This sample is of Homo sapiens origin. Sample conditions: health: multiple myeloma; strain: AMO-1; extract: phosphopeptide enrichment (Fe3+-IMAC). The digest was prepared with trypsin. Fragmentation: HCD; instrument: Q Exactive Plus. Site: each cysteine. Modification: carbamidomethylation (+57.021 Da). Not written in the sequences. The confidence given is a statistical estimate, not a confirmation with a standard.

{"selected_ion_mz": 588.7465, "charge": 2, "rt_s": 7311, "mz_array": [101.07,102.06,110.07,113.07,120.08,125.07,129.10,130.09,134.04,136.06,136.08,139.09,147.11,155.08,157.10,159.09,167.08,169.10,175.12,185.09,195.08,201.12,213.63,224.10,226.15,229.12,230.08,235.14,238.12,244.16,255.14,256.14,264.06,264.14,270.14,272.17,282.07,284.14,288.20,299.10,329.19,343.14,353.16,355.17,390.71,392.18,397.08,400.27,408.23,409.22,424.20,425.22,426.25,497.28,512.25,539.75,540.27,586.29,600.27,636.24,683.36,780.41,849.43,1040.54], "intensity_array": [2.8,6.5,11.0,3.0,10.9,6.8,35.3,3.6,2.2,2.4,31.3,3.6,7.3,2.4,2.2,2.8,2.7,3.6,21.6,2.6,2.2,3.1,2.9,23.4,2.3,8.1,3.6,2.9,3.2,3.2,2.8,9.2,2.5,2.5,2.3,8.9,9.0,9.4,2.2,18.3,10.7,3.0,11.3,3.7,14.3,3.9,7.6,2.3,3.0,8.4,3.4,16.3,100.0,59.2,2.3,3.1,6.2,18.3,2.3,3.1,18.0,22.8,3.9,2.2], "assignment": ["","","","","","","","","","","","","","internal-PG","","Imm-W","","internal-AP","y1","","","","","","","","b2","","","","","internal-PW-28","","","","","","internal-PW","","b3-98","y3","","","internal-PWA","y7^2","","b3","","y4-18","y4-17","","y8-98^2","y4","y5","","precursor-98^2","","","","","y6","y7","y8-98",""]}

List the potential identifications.
NDS[Phospho]PWAPPGR
Estimated confidence: 0.98

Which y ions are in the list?
y1, y3, y4, y5, y6 and y7.